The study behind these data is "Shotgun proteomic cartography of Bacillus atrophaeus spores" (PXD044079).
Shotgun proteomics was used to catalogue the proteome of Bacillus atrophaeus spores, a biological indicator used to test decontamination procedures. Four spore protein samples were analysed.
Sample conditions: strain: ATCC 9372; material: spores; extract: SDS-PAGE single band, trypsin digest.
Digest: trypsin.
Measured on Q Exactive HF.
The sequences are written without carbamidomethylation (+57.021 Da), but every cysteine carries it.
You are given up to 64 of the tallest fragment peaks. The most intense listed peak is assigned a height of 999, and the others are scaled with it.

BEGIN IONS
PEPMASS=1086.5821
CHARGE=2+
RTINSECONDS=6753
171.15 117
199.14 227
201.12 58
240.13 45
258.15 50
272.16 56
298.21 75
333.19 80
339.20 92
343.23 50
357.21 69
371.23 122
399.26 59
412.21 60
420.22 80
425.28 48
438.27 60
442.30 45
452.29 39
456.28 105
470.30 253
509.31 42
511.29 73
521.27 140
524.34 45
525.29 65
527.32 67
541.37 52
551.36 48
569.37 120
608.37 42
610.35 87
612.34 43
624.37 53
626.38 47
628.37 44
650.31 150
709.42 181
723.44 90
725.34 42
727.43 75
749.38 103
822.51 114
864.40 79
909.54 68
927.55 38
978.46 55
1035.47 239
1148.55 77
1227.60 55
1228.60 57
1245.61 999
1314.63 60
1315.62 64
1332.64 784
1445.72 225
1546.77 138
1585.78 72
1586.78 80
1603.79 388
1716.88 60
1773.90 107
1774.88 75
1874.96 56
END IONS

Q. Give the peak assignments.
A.
- a2, 171.15
- b2, 199.14
- internal VT, 201.12
- internal VTG-H2O, 240.13
- internal VTG, 258.15
- internal TGL, 272.16
- b3, 298.21
- y2, 333.19
- internal VVTG, 357.21
- internal VTGL, 371.23
- b4, 399.26
- y3, 420.22
- b5-H2O, 438.27
- b5, 456.28
- y4, 521.27
- a6, 541.37
- b6-H2O, 551.36
- b6, 569.37
- b7-H2O, 608.37
- b7, 626.38
- y5, 650.31
- b8-H2O, 709.42
- b8, 727.43
- y6, 749.38
- b9-H2O, 822.51
- y7, 864.40
- b10-H2O, 909.54
- b10, 927.55
- y8, 978.46
- y9, 1035.47
- y10, 1148.55
- y11-H2O, 1227.60
- y11-H2O iso1, 1228.60
- y11, 1245.61
- y12-H2O, 1314.63
- y12-NH3, 1315.62
- y12, 1332.64
- y13, 1445.72
- y14, 1546.77
- y15-H2O, 1585.78
- y15-NH3, 1586.78
- y15, 1603.79
- y16, 1716.88
- y17, 1773.90
- y18, 1874.96

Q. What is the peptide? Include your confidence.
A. VVVTGLGTLSPLGNDVETSWK (prob. 0.99)